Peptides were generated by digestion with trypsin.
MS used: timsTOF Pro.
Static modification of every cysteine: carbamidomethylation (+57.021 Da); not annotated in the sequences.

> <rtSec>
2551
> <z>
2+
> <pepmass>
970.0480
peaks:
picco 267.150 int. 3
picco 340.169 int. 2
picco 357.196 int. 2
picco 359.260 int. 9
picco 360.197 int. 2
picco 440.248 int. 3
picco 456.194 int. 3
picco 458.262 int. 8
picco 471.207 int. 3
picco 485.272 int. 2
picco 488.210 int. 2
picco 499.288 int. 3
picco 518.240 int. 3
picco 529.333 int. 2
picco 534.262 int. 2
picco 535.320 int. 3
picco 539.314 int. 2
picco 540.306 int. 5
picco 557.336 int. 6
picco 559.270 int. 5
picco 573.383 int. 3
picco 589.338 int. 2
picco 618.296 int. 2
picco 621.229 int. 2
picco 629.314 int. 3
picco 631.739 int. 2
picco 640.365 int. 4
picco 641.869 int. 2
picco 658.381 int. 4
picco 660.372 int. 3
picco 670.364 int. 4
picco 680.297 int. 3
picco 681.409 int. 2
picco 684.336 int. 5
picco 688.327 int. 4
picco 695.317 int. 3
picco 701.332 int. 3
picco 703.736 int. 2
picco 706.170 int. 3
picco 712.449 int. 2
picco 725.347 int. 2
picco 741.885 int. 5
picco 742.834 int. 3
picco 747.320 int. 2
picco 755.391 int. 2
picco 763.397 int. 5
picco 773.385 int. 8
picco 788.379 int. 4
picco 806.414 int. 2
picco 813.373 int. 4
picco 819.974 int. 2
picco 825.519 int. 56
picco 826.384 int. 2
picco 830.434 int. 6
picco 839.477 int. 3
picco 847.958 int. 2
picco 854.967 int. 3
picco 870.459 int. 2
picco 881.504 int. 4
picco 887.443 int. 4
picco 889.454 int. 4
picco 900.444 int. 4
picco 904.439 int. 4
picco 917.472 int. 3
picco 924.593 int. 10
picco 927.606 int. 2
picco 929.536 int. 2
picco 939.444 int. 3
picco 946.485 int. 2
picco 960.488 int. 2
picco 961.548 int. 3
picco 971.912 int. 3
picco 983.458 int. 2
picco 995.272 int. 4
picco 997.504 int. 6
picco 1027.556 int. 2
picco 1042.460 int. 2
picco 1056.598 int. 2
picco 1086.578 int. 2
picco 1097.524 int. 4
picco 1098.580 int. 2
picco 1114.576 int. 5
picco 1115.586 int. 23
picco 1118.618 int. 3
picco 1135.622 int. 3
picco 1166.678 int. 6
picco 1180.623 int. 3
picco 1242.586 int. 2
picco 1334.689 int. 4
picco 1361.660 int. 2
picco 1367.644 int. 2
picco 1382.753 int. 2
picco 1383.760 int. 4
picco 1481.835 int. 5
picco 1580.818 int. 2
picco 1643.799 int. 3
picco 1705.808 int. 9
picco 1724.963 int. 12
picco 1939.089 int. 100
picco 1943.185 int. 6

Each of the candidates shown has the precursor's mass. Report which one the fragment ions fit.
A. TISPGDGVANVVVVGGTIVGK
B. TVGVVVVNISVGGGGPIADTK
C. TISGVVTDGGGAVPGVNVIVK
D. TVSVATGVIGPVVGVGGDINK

Option C, TISGVVTDGGGAVPGVNVIVK. Matches among the b and y ions: 1 for A, 0 for B, 14 for C and 2 for D.

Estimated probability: 99%
Fragment ions: 359.260 -> y3; 440.248 -> b5-H2O; 458.262 -> b5; 529.333 -> a6; 539.314 -> b6-H2O; 557.336 -> b6; 640.365 -> b7-H2O; 658.381 -> b7; 755.391 -> b8-H2O; 825.519 -> y8; 830.434 -> b9; 887.443 -> b10; 924.593 -> y9; 961.548 -> precursor-NH3^2+; 997.504 -> b12-H2O; 1086.578 -> a13; 1114.576 -> b13; 1166.678 -> y13; 1382.753 -> y15; 1481.835 -> y16; 1580.818 -> b18; 1724.963 -> y19; 1939.089 -> precursor